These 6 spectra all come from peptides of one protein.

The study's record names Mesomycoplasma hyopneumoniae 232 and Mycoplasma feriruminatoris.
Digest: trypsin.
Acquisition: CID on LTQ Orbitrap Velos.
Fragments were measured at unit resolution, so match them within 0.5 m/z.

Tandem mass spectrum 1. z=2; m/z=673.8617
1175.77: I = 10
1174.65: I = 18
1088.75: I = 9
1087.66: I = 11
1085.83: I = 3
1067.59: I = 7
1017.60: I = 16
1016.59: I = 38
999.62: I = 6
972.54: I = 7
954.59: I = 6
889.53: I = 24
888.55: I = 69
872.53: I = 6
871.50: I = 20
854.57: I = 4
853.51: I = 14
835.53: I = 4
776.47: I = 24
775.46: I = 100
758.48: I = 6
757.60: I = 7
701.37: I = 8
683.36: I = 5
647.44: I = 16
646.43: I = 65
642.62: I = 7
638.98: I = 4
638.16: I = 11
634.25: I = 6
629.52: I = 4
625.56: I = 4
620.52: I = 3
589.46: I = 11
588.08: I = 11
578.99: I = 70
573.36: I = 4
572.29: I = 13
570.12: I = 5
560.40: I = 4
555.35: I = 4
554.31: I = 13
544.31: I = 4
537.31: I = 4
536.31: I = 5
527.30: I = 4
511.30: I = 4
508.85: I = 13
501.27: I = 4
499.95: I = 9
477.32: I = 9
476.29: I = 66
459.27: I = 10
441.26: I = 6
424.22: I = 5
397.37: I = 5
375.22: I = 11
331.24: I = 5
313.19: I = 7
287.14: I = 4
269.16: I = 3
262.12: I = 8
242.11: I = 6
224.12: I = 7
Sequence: ATSAQIEGITIDK
Certainty: near certain
Other contenders: none
Peak labels:
- y7, 775.46
- y11-H2O²⁺, 578.99
- y8, 888.55
- y4, 476.29
- y6, 646.43
- y9, 1016.59
- y7 M+1, 776.47
- y8 M+1, 889.53
- b9, 871.50
- y11, 1174.65
- y6 M+1, 647.44
- y9 M+1, 1017.60
- b9-H2O, 853.51
- b6, 572.29
- b6-H2O, 554.31
- y9²⁺, 508.85
- y11²⁺, 588.08
- y10, 1087.66
- y3, 375.22
- y5, 589.46
- b5, 459.27
- y11 M+1, 1175.77
- y4 M+1, 477.32
- y9-H2O²⁺, 499.95
- y10 M+1, 1088.75
- b7, 701.37
- y2, 262.12
- b10, 972.54
- b4-H2O, 313.19
- b11-H2O, 1067.59
- b9 M+1, 872.53
- y9-NH3, 999.62
- b10-H2O, 954.59
- b5-H2O, 441.26
- b3-H2O, 242.11
- b7-H2O, 683.36
- b4, 331.24
- b6 M+1, 573.36

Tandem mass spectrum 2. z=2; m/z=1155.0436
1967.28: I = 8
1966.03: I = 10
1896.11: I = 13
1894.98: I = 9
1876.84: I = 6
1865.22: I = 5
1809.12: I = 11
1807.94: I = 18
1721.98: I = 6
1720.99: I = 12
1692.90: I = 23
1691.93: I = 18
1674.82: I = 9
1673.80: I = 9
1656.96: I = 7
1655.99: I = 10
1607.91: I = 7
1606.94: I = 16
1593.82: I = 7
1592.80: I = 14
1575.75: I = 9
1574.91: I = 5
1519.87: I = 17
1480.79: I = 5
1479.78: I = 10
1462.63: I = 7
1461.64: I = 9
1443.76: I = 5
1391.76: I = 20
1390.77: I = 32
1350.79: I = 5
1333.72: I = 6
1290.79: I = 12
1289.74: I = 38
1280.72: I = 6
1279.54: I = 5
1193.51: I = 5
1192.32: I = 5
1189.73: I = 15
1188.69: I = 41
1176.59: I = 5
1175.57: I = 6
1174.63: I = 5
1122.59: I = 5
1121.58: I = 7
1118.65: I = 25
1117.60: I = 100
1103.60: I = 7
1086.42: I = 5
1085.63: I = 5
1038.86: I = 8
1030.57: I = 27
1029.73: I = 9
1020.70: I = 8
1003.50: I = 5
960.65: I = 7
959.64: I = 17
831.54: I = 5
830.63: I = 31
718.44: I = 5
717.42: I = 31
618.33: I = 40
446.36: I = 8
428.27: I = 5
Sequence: SQQASSNSETTASAEIVGDEIGK
Certainty: near certain
Other contenders: none
Peak labels:
- y11, 1117.60
- y12, 1188.69
- y6, 618.33
- y13, 1289.74
- y14, 1390.77
- y7, 717.42
- y8, 830.63
- y10, 1030.57
- y11 M+1, 1118.65
- y14 M+1, 1391.76
- y18, 1807.94
- b17, 1691.93
- y9, 959.64
- y15, 1519.87
- y16, 1606.94
- y12 M+1, 1189.73
- b16, 1592.80
- y13 M+1, 1290.79
- y17, 1720.99
- y18 M+1, 1809.12
- y20, 1966.03
- b15, 1479.78
- b17-H2O, 1673.80
- b15-H2O, 1461.64
- b16-NH3, 1575.75
- y19, 1894.98
- y21-H2O²⁺, 1038.86
- b10, 1020.70
- y4, 446.36
- y9 M+1, 960.65
- b16 M+1, 1593.82
- b11-H2O, 1103.60
- y16 M+1, 1607.91
- b11, 1121.58
- b12-NH3, 1175.57
- y19-H2O, 1876.84
- y17 M+1, 1721.98
- b14-NH3, 1333.72
- b10-NH3, 1003.50
- y8 M+1, 831.54
- b13, 1279.54
- b14, 1350.79
- b16-H2O, 1574.91
- y7 M+1, 718.44
- b12-H2O, 1174.63
- b12-NH3 M+1, 1176.59
- b15 M+1, 1480.79
- y4-H2O, 428.27
- b11 M+1, 1122.59

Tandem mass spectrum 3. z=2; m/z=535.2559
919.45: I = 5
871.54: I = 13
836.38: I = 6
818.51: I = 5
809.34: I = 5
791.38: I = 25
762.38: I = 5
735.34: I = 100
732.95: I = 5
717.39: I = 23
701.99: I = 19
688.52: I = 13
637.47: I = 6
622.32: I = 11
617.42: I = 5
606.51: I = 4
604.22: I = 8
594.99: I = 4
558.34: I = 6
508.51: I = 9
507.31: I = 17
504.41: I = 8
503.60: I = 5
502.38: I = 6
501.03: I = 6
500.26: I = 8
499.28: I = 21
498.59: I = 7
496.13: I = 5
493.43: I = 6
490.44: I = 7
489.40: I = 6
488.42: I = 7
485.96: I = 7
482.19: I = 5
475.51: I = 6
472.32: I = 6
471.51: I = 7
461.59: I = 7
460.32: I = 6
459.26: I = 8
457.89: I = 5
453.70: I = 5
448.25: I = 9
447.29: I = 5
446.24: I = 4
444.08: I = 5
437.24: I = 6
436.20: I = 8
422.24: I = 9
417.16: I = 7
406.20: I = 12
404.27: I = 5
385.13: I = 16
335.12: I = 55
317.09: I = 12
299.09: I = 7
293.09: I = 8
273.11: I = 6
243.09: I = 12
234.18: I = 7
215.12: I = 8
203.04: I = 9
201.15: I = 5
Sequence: IEYESITTN
Certainty: near certain
Other contenders: none
Peak labels:
- b6, 735.34
- y3, 335.12
- b6-H2O, 717.39
- y3-H2O, 317.09
- b2, 243.09
- b3, 406.20
- b5, 622.32
- y4, 448.25
- a2, 215.12
- b5-H2O, 604.22
- y2, 234.18
- b7, 836.38
- b8-H2O, 919.45
- y7-H2O, 809.34

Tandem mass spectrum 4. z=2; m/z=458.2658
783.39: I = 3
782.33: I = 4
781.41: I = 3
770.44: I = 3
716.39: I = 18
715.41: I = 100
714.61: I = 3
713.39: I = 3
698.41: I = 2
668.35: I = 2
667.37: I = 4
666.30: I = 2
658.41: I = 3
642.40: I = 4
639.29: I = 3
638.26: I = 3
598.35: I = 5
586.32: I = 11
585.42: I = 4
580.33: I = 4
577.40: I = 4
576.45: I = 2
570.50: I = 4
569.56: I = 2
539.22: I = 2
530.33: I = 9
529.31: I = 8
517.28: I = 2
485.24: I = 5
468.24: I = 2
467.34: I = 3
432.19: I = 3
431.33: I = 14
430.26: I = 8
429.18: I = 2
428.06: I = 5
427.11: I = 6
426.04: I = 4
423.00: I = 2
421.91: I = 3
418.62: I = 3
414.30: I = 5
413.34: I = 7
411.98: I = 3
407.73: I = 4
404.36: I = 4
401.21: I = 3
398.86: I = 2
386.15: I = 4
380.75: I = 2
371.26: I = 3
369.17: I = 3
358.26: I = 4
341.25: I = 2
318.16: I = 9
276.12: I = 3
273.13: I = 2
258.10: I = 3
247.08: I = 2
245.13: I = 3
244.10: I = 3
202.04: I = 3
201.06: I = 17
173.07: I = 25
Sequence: TVGQVIGNK
Certainty: near certain
Other contenders: none
Peak labels:
- y7, 715.41
- a2, 173.07
- y7 M+1, 716.39
- b2, 201.06
- y4, 431.33
- y5, 530.33
- y3, 318.16
- b6, 598.35
- b5, 485.24
- b4, 386.15
- b6-H2O, 580.33
- y2-NH3, 244.10
- y6, 658.41
- y4 M+1, 432.19
- b4-NH3, 369.17
- b3, 258.10
- b5-H2O, 467.34
- y7-NH3, 698.41

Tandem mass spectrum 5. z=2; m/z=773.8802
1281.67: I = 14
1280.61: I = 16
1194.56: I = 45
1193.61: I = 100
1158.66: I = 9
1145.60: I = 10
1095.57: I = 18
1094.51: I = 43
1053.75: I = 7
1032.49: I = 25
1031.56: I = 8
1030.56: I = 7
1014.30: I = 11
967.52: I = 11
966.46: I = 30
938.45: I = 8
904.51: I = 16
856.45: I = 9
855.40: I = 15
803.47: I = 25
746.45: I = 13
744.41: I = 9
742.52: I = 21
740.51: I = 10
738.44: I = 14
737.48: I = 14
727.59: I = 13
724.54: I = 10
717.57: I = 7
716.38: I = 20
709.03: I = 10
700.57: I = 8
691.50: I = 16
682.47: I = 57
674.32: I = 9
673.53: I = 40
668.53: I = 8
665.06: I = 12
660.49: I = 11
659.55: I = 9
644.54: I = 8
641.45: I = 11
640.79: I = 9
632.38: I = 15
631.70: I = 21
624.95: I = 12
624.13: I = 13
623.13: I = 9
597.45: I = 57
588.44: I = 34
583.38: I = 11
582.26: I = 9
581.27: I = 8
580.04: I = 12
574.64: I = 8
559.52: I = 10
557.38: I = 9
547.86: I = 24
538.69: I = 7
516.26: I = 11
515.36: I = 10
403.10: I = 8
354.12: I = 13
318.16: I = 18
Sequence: RSLSASNSYQVSTF
Certainty: near certain
Other contenders: none
Peak labels:
- b11, 1193.61
- b11²⁺, 597.45
- b11 M+1, 1194.56
- b10, 1094.51
- b9, 966.46
- b8, 803.47
- y9, 1032.49
- b7, 716.38
- b10 M+1, 1095.57
- b12, 1280.61
- b13²⁺, 691.50
- b12 M+1, 1281.67
- y3, 354.12
- b9 M+1, 967.52
- b5, 515.36
- y6, 744.41
- a9, 938.45
- y5, 581.27
- b7 M+1, 717.57

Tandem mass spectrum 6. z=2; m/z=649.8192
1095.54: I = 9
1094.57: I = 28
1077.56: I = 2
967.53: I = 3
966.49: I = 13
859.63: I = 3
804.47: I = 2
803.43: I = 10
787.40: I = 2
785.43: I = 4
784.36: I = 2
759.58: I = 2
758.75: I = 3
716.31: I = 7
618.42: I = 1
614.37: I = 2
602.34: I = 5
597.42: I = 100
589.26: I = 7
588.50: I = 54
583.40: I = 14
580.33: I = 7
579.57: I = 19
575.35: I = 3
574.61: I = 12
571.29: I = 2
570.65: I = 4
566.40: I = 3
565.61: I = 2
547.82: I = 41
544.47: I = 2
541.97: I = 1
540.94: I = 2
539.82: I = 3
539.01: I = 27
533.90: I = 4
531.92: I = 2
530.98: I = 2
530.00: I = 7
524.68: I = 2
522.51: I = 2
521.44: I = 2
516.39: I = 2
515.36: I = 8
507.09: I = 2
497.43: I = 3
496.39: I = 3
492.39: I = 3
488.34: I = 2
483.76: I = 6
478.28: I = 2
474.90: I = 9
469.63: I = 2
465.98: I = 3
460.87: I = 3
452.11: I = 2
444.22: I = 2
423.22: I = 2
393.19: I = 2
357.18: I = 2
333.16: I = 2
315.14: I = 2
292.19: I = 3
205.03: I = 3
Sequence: RSLSASNSYQVS
Certainty: near certain
Other contenders: none
Peak labels:
- b11²⁺, 597.42
- b11-H2O²⁺, 588.50
- b10²⁺, 547.82
- b10, 1094.57
- b10-H2O²⁺, 539.01
- y5, 583.40
- b9, 966.49
- b8, 803.43
- b9-H2O²⁺, 474.90
- b10 M+1, 1095.54
- b5, 515.36
- b7, 716.31
- b6, 602.34
- b8-H2O, 785.43
- b9 M+1, 967.53
- b5-H2O, 497.43
- y4, 496.39
- y2, 205.03
- b4, 444.22
- y3, 333.16
- b8 M+1, 804.47
- b3, 357.18
- y7, 784.36
- b10-NH3, 1077.56
- b5 M+1, 516.39

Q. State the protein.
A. DUF1410 domain-containing protein (mhp446, Q600K9, Mesomycoplasma hyopneumoniae).